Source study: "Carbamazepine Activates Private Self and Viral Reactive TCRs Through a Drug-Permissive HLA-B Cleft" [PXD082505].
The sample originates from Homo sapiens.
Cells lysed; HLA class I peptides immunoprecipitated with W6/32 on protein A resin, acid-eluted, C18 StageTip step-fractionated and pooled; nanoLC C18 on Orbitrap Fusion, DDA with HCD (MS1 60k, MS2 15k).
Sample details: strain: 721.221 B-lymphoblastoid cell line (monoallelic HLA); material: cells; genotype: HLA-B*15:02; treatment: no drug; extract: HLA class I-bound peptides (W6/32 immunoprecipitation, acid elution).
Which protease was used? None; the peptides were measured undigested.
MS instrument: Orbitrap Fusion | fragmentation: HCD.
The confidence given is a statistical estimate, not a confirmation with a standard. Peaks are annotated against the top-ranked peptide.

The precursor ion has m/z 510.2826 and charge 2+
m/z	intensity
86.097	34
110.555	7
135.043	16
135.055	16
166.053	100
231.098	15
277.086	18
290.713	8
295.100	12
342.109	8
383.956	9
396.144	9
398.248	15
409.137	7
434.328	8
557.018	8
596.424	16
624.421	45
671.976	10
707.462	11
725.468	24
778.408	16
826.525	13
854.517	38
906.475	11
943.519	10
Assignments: 166.053 y1 | 295.100 y2 | 396.144 y3 | 778.408 y6 | 906.475 y7 | 398.248 b3 | 624.421 b5 | 725.468 b6 | 854.517 b7 | 231.098 y2-CH4SO | 277.086 y2-H2O | 707.462 b6-H2O | 596.424 a5 | 86.097 Imm-L/I
Likeliest peptide: IQRLITEM[Oxidation]
Conf.: very high
Alternative assignments: none close
Modifications: oxidation on M8; Elemental formula: C43H78N12O14S; Calculated monoisotopic mass: 1018.5481 Da; Error: +2.5 ppm; Bonds covered: 6 of 7; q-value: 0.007; From protein: Coiled-coil domain-containing protein 14 (CCDC14, Q49A88); Protein's organism: Homo sapiens; Residues the ladder does not order: none